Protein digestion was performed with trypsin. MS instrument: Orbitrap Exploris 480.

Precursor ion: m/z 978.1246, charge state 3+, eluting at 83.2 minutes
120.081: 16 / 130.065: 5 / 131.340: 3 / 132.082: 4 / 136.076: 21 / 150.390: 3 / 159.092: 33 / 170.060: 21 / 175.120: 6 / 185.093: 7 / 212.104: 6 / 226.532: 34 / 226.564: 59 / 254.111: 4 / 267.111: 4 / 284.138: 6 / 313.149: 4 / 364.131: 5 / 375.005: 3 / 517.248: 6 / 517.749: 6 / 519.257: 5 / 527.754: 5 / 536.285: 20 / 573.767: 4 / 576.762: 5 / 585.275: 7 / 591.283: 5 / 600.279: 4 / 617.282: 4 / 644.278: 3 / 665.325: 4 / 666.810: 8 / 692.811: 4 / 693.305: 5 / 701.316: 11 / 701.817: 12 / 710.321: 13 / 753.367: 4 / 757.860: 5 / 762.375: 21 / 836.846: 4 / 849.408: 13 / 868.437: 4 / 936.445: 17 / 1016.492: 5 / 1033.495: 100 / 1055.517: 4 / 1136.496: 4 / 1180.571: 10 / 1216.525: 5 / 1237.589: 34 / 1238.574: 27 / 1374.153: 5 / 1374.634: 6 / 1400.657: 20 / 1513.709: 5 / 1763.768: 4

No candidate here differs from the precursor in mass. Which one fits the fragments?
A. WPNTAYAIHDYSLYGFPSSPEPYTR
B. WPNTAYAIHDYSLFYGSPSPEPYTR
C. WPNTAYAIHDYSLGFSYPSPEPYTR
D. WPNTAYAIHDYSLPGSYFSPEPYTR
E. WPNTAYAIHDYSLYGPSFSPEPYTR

Select A (WPNTAYAIHDYSLYGFPSSPEPYTR). Matching the b and y ions to the spectrum gives 17 for A, 14 for B, 12 for C, 12 for D and 14 for E.

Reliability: 99%
Peaks accounted for:
* 120.081 = Imm-F
* 136.076 = Imm-Y
* 159.092 = Imm-W
* 175.120 = y1
* 185.093 = internal PS
* 212.104 = internal PN
* 284.138 = b2
* 313.149 = internal PNT
* 517.248 = y9++
* 517.749 = y9++ 13C
* 519.257 = y4-NH3
* 527.754 = b9++
* 536.285 = y4
* 576.762 = b10-NH3++
* 585.275 = b10++
* 665.325 = y5
* 666.810 = b11++
* 701.316 = b12-H2O++
* 701.817 = b12-NH3++
* 710.321 = b12++
* 757.860 = b13-H2O++
* 762.375 = y6
* 849.408 = y7
* 936.445 = y8
* 1033.495 = y9
* 1180.571 = y10
* 1237.589 = y11
* 1238.574 = b22-H2O++
* 1400.657 = y12
* 1513.709 = y13